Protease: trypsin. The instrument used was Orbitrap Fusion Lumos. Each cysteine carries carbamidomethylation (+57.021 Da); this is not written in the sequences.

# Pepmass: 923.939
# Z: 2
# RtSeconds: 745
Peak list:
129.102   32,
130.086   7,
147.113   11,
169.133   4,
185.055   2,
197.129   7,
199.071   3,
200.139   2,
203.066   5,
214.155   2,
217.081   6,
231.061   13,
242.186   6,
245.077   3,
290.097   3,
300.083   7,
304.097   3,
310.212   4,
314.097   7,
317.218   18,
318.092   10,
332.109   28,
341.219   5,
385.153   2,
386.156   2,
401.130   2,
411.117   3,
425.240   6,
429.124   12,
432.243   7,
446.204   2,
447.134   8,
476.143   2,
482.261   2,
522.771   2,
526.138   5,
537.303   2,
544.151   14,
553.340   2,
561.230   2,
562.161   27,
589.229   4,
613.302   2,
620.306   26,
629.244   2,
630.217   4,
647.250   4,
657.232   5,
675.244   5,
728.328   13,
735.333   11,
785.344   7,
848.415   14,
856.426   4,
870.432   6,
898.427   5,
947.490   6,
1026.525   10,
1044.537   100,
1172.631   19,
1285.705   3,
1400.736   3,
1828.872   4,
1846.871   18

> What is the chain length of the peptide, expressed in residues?
Peptide length = 17 residues.

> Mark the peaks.
129.102 y1-18, 130.086 y1-17, 147.113 y1, 169.133 int PV-28, 197.129 int PV, 199.071 int SE-18, 203.066 a2, 217.081 int SE, 231.061 b2, 242.186 y2-18, 245.077 int ED, 290.097 a3, 300.083 b3-18, 304.097 int DGM, 310.212 int PVI, 314.097 int DSE-18, 317.218 y3, 318.092 b3, 332.109 int DSE, 425.240 int PVID, 429.124 b4-18, 432.243 y4, 447.134 b4, 482.261 int PVIDG, 522.771 y10^2, 544.151 b5-18, 562.161 b5, 613.302 int PVIDGM, 620.306 y6, 647.250 a6, 657.232 b6-18, 675.244 b6, 735.333 y7, 848.415 y8, 947.490 y9, 1026.525 y10-18, 1044.537 y10, 1172.631 y11, 1285.705 y12, 1400.736 y13, 1846.871 prec

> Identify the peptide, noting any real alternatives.
DDSEDLKPVIDGMDGIK
Assignment confidence: 99%